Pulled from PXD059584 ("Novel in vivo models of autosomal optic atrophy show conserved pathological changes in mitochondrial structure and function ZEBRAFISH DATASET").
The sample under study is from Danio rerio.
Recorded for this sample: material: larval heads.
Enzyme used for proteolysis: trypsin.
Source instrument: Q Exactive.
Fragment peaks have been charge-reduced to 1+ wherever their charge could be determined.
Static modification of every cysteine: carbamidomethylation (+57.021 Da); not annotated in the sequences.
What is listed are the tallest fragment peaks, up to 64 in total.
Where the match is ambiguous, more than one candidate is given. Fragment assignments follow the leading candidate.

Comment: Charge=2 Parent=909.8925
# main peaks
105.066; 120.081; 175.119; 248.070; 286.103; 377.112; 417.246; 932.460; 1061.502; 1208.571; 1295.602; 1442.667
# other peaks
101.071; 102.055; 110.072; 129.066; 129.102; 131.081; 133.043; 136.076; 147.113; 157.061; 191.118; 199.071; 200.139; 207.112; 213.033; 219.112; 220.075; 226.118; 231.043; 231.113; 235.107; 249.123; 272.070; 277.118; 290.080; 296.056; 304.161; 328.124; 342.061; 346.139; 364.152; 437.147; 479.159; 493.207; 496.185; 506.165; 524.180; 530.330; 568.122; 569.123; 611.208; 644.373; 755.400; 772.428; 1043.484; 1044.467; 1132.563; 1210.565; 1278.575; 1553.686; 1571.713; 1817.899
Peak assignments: Q immonium 101.071, E immonium 102.055, F immonium 120.081, C(cam) immonium 133.043, y1 175.119, FS-CO internal 207.112, a2 220.075, FS internal 235.107, b2 248.070, EF-CO internal 249.123, CE-H2O internal 272.070, EF internal 277.118, CE internal 290.080, y2 304.161, EFS-H2O internal 346.139, EFS internal 364.152, b3 377.112, y3 417.246, CEF internal 437.147, a4 496.185, b4-H2O 506.165, b4 524.180, y4 530.330, b5 611.208, y5 644.373, y6-NH3 755.400, y6 772.428, y7 932.460, y8-H2O 1043.484, y8-NH3 1044.467, y8 1061.502, y9 1208.571, y10-NH3 1278.575, y10 1295.602, y11 1442.667, y12 1571.713
Likeliest peptide: SCEFSFECQNILER (firm, 99%)
Monoisotopic mass: 1817.7713 Da; Cleavages seen: 12 of 13; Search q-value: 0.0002; Source protein: Beta-crystallin A2 (cryba2b, Q45FX9)